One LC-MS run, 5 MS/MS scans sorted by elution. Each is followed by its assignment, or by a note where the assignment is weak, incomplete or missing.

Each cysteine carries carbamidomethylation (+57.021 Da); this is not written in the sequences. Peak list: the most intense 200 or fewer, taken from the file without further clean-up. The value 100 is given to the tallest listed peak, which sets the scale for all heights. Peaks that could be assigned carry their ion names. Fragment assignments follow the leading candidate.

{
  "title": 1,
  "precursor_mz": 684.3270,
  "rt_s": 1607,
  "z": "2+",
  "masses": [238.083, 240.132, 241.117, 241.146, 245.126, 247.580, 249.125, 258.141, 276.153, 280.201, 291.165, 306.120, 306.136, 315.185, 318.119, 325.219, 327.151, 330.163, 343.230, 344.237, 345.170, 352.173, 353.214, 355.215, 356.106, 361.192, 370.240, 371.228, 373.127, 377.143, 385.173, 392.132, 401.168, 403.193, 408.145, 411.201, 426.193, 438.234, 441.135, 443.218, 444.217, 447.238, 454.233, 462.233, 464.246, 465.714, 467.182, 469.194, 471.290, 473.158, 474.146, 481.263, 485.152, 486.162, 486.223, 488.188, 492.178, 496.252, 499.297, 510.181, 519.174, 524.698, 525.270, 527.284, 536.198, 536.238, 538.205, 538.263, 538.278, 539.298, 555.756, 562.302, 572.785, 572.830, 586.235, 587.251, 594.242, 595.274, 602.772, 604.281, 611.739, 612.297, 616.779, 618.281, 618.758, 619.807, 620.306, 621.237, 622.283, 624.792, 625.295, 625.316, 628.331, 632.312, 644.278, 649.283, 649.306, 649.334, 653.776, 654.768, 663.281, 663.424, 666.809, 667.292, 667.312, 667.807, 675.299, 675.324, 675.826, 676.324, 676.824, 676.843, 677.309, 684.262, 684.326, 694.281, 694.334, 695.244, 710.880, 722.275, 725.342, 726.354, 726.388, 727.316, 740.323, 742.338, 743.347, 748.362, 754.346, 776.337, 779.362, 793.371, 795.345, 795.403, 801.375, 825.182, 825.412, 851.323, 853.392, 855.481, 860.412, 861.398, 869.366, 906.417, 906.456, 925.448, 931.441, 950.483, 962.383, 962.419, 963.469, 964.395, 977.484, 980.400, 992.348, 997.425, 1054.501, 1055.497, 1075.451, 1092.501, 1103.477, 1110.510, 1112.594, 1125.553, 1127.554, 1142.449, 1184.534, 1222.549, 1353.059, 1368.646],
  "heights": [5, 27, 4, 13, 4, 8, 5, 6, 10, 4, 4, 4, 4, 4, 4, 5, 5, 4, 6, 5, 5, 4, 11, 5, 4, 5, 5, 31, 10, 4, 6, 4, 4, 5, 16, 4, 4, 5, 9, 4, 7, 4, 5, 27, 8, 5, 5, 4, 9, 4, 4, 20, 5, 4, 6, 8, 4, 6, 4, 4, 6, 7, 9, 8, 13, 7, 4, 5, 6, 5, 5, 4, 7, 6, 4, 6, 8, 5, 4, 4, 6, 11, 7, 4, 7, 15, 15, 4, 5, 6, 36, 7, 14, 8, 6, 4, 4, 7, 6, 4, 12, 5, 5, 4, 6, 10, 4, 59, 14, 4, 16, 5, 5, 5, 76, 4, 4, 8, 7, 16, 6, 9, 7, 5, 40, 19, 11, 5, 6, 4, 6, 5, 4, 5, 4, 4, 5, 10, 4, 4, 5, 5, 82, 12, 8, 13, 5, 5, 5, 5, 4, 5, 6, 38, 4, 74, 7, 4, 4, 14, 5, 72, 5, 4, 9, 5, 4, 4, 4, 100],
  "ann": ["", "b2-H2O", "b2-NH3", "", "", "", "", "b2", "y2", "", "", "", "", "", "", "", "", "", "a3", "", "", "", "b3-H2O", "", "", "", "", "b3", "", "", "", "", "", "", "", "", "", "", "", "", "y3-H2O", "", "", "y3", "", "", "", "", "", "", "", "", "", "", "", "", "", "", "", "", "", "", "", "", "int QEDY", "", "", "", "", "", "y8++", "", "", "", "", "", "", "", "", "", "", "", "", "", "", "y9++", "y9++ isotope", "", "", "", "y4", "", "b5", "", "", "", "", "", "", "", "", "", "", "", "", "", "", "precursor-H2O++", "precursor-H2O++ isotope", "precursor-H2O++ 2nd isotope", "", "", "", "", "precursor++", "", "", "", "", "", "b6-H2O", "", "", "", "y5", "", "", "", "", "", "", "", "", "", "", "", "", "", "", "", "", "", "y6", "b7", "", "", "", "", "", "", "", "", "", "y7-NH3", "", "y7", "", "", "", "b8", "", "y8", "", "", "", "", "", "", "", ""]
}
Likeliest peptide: EKLQEDYWEK - 99%
Molecular formula: C62H90N14O21
Calculated mass: 1366.6405 Da
Matched intensity: 43%
Stretches of unproven order: E9-K10

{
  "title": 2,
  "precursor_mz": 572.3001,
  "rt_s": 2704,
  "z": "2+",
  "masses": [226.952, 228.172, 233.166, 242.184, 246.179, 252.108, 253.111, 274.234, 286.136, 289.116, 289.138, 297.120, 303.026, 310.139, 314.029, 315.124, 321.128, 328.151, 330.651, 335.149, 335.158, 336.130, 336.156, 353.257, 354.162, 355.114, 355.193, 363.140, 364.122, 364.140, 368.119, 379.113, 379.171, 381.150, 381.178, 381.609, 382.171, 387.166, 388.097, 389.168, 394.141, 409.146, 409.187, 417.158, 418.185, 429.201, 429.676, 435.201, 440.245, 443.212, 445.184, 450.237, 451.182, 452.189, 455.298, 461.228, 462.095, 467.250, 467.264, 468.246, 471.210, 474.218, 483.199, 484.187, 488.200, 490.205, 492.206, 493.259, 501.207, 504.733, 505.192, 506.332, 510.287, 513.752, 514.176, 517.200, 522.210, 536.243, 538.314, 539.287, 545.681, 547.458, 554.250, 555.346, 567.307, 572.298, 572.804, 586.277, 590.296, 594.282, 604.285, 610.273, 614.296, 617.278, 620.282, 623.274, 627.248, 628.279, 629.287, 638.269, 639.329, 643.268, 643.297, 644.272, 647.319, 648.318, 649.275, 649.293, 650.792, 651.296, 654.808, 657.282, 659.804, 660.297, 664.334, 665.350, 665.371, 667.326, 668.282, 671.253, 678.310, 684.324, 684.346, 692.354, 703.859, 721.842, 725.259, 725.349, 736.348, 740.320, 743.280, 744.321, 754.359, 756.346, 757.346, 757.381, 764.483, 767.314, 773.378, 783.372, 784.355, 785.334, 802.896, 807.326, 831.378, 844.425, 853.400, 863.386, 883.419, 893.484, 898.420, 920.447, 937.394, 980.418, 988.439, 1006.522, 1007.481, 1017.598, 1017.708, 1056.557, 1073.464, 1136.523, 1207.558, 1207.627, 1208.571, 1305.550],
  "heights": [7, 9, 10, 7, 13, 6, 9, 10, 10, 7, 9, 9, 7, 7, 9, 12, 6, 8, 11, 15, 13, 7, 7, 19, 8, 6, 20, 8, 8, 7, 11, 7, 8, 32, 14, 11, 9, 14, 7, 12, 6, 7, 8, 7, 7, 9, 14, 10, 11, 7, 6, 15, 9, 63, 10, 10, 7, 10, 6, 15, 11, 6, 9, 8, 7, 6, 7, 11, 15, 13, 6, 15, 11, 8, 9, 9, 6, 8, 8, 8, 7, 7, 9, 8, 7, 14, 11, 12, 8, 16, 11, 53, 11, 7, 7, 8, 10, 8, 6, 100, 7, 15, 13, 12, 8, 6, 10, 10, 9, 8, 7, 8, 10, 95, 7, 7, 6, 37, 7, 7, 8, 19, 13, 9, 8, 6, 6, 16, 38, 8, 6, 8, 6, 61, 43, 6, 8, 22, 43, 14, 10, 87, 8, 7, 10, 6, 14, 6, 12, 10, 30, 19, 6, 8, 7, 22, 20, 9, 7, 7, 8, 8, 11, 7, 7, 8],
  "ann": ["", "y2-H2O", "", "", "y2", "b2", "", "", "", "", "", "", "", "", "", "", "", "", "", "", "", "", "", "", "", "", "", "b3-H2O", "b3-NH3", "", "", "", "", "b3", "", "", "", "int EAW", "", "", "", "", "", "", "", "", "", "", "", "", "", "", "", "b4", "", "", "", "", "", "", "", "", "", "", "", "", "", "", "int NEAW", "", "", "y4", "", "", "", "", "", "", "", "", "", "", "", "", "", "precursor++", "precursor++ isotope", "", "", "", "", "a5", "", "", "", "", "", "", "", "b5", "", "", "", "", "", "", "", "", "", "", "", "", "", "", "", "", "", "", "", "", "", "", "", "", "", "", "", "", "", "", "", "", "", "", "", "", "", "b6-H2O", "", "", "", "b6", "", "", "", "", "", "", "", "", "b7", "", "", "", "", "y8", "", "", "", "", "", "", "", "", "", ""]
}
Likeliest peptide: HNEAWFIVK - 99%
Molecular formula: C55H78N14O13
Calculated mass: 1142.5873 Da
Matched intensity: 24%
Stretches of unproven order: V8-K9

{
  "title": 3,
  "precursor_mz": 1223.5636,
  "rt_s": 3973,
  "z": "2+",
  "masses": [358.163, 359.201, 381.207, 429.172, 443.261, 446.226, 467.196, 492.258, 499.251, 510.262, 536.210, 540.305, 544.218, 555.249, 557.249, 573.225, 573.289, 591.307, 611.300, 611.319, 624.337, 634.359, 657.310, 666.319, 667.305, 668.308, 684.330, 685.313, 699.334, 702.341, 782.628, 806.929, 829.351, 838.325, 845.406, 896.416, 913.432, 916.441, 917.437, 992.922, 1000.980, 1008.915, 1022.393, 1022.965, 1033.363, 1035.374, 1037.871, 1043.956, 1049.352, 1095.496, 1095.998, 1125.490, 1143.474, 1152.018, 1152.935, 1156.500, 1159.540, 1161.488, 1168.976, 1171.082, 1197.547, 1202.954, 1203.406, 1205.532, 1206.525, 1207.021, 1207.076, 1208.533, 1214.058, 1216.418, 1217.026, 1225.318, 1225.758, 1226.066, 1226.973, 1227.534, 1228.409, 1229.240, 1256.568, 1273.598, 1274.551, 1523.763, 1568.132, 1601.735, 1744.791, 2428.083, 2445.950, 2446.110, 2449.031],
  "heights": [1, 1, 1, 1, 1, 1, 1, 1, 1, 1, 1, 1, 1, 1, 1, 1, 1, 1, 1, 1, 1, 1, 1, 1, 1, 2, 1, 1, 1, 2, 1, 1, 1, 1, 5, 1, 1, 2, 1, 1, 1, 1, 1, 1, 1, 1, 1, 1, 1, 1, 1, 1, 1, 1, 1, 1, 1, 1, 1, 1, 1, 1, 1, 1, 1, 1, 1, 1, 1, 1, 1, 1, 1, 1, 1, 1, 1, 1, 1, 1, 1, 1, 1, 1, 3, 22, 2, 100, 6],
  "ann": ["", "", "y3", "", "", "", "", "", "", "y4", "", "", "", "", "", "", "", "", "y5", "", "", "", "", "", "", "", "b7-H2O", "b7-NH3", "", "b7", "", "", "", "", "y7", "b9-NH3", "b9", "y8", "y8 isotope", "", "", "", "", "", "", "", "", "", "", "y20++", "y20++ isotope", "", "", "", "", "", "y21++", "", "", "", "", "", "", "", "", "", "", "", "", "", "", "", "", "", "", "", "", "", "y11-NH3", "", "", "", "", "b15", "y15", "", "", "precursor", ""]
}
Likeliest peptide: QQTGSSLPNPYDNQAFSTESFK - 60%

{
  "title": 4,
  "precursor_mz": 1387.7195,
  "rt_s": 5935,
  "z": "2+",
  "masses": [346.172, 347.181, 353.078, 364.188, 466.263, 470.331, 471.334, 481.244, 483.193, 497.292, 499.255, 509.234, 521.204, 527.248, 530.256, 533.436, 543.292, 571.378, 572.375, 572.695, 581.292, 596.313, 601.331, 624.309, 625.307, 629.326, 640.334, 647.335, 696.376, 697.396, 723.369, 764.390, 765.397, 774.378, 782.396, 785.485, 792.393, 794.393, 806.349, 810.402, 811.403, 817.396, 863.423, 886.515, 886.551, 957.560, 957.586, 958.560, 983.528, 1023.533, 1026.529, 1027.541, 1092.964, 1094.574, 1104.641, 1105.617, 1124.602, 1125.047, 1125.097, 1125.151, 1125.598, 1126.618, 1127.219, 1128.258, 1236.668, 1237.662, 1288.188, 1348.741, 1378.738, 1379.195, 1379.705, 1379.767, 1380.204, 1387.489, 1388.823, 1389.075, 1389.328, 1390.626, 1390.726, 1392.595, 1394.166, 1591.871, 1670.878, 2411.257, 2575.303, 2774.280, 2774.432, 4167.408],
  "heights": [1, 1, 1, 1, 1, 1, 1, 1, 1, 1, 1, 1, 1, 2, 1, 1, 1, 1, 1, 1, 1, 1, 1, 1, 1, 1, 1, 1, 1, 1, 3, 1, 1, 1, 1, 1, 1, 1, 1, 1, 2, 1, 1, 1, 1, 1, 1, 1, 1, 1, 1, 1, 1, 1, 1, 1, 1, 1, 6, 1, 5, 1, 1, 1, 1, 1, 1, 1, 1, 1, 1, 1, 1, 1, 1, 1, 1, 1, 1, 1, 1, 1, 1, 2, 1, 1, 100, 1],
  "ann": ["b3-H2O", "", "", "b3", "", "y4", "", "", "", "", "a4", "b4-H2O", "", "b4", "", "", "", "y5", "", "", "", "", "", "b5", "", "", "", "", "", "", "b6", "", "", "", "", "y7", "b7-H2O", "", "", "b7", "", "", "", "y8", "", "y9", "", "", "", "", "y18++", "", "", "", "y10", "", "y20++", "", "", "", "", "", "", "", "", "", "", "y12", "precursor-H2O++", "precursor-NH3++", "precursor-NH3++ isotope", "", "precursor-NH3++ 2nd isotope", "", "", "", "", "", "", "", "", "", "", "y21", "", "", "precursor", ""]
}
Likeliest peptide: ISYYPVSPNYEILMFATDVTPIIK - 60%

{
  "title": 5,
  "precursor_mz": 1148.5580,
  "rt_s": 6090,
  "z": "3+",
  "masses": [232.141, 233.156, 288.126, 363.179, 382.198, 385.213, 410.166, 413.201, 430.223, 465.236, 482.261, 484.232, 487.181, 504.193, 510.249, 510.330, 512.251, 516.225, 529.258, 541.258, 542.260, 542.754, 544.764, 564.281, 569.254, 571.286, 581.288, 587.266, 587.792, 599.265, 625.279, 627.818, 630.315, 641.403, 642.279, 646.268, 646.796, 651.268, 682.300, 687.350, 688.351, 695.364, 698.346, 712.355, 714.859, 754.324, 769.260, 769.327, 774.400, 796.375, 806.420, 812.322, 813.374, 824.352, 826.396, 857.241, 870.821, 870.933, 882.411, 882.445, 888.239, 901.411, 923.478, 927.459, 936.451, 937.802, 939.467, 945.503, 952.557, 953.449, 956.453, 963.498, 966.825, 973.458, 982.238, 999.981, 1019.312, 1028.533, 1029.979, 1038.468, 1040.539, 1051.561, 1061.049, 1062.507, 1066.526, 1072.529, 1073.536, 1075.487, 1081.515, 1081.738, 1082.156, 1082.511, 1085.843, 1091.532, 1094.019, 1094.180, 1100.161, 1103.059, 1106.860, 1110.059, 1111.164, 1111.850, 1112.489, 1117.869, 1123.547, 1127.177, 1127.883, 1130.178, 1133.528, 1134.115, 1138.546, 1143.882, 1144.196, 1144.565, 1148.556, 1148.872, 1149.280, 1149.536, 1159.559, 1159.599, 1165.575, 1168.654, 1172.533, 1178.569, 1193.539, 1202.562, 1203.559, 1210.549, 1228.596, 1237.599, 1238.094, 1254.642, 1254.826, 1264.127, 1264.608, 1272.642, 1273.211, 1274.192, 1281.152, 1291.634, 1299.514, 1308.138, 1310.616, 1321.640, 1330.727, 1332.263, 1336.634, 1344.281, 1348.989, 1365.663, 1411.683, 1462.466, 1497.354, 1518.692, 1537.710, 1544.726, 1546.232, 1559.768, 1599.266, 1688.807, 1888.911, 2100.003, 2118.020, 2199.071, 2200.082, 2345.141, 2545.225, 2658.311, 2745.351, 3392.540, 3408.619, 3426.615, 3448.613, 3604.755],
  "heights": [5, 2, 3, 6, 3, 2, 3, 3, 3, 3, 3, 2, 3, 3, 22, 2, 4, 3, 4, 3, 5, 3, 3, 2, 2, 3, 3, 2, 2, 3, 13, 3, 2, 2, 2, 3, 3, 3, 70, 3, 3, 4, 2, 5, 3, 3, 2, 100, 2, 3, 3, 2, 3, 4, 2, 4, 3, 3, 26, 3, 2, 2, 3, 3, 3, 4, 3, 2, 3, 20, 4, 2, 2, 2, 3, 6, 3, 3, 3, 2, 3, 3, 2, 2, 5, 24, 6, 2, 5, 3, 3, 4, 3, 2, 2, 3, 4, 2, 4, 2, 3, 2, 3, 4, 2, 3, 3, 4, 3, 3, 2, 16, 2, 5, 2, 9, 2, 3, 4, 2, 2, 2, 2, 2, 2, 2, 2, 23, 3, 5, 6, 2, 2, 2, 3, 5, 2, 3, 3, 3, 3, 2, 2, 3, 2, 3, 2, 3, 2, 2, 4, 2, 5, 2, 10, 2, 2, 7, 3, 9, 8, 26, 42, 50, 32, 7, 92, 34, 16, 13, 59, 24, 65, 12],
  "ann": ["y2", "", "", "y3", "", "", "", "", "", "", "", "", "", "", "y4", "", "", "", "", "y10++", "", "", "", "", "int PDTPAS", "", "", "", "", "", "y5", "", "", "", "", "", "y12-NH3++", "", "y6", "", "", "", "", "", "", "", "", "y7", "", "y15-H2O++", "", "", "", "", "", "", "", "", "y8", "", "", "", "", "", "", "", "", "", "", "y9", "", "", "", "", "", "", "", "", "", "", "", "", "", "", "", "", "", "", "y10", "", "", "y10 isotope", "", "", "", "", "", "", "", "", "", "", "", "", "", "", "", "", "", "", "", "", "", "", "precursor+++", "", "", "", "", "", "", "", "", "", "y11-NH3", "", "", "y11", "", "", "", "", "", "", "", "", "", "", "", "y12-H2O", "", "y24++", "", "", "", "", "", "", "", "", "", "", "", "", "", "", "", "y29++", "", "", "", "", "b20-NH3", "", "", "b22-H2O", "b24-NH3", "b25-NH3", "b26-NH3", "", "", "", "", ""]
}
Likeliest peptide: LPDTPASM(+15.99)YISITGEEIAQTVEQAISGDFMGR - 90%
Molecular formula: C148H235N37O53S2
Calculated mass: 3442.6272 Da
Matched intensity: 40%
Stretches of unproven order: L1-D3, T4-M8, Y9-V21, G31-R32

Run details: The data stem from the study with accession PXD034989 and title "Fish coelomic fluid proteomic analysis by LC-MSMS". The proteins had been digested by trypsin. Recorded on timsTOF Pro.